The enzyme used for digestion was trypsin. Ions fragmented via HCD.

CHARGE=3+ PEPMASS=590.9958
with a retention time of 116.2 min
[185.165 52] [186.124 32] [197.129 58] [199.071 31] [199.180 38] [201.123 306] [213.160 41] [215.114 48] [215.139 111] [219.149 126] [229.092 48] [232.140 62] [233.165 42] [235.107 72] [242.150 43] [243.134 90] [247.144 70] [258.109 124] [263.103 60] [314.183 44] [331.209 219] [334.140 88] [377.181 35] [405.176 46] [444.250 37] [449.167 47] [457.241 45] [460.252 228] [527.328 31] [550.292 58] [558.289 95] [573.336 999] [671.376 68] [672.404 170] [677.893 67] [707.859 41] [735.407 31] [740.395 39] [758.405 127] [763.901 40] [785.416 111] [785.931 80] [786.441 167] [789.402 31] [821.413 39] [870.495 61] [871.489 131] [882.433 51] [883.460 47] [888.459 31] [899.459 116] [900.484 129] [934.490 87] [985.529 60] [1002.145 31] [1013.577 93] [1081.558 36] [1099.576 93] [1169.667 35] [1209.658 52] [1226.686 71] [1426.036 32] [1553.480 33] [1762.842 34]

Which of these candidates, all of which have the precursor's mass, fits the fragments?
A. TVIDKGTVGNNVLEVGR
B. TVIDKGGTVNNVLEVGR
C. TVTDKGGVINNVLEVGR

C

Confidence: near certain
Peak assignments: 232.140: y2+ | 331.209: y3+ | 460.252: y4+ | 573.336: y5+ | 672.404: y6+ | 786.441: y7+ | 900.484: y8+ | 1013.577: y9+ | 1169.667: y11+ | 1226.686: y12+ | 677.893: y13++ | 735.407: y14++ | 785.931: y15++ | 201.123: b2+ | 758.405: b8+ | 871.489: b9+ | 985.529: b10+ | 1099.576: b11+ | 550.292: b11++ | 215.114: y2-NH3+ | 314.183: y3-NH3+ | 883.460: y8-NH3+ | 1209.658: y12-NH3+ | 740.395: b8-H2O+ | 1081.558: b11-H2O+ | 185.165: internal VI-CO | 186.124: internal KG | 213.160: internal VI | 215.139: internal LE-CO | 229.092: internal NN | 243.134: internal LE